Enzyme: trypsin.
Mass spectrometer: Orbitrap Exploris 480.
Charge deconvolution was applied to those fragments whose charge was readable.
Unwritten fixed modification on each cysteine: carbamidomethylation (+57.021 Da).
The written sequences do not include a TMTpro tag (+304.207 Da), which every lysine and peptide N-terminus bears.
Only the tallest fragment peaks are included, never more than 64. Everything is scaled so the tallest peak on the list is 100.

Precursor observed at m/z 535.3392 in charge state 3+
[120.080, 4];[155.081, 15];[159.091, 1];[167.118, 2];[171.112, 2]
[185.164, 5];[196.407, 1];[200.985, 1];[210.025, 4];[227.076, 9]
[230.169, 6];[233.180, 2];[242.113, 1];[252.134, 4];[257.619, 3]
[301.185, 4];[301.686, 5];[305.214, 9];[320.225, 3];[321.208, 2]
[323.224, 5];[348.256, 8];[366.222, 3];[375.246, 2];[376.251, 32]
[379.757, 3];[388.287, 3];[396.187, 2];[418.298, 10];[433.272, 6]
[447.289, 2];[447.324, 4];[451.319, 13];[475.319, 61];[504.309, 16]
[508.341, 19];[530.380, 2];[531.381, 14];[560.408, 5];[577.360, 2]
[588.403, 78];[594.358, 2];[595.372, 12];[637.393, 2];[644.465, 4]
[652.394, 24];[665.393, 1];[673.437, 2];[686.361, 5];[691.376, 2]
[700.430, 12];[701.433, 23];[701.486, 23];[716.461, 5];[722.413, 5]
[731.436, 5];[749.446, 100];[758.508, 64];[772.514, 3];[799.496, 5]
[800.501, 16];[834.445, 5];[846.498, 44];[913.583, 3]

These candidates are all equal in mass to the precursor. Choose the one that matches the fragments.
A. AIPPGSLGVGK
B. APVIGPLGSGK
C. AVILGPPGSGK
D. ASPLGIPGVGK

Choose C, AVILGPPGSGK. b and y ions matched to peaks: 3 for A, 5 for B, 11 for C and 3 for D.

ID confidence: 99%
Annotation: y1 at 451.32, y2 at 508.34, y3 at 595.37, y4 at 652.39, y5 at 749.45, y6 at 846.50, b1 at 376.25, b2 at 475.32, b3 at 588.40, b4 at 701.49, b5 at 758.51, y3-H2O at 577.36, y5-H2O at 731.44, y5-H2O++ at 366.22, a1 at 348.26, a2 at 447.32, a3 at 560.41, int GP at 155.08, int LG at 171.11, int PGS at 242.11, int GPP at 252.13, int PPGSG at 396.19, tag ion at 305.21